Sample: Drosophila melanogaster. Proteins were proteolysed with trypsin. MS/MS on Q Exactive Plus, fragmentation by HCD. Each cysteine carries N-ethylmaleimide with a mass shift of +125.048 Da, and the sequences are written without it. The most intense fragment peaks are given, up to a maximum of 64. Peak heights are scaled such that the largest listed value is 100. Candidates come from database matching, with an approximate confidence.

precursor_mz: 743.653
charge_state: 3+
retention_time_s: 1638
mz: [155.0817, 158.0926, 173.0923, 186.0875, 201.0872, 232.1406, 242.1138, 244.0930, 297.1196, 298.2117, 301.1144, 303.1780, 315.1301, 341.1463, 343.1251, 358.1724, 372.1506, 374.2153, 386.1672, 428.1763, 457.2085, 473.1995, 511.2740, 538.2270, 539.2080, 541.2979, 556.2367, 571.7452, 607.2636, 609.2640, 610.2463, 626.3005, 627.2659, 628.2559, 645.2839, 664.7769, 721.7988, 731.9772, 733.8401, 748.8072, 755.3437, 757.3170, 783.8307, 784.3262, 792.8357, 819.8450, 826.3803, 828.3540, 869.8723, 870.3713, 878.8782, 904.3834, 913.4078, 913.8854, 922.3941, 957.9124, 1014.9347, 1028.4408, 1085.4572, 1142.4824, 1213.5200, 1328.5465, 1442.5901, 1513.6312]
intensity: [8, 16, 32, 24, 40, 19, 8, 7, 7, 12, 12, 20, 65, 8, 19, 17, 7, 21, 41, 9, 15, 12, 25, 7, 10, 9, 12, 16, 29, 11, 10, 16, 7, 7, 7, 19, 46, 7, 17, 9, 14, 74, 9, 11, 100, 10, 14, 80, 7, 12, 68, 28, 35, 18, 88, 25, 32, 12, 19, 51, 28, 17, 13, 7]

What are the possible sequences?
- AENASTAAANN[Deamidated]AGGDSAEDHAAGR [0.98]

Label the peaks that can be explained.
{"y1-NH3+": 158.0926, "a2+": 173.0923, "NA internal": 186.0875, "b2+": 201.0872, "y2+": 232.1406, "EN internal": 244.0930, "b3-H2O+": 297.1196, "ANN[Deamidated] internal": 301.1144, "y3+": 303.1780, "b3+": 315.1301, "a4+": 358.1724, "AANN[Deamidated] internal": 372.1506, "y4+": 374.2153, "b4+": 386.1672, "y9++": 457.2085, "b5+": 473.1995, "y5+": 511.2740, "b6-H2O+": 556.2367, "y12++": 571.7452, "y13++": 607.2636, "y6+": 626.3005, "b7-NH3+": 628.2559, "b7+": 645.2839, "y14++": 664.7769, "y15++": 721.7988, "y16-NH3++": 748.8072, "y7+": 755.3437, "y16++": 757.3170, "y17-H2O++": 783.8307, "y17-NH3++": 784.3262, "y17++": 792.8357, "y18-NH3++": 819.8450, "y8+": 826.3803, "y18++": 828.3540, "y19-H2O++": 869.8723, "y19-NH3++": 870.3713, "y19++": 878.8782, "y9+": 913.4078, "y20-NH3++": 913.8854, "y20++": 922.3941, "y21++": 957.9124, "y22++": 1014.9347, "y10+": 1028.4408, "y11+": 1085.4572, "y12+": 1142.4824, "y13+": 1213.5200, "y14+": 1328.5465, "y15+": 1442.5901, "y16+": 1513.6312}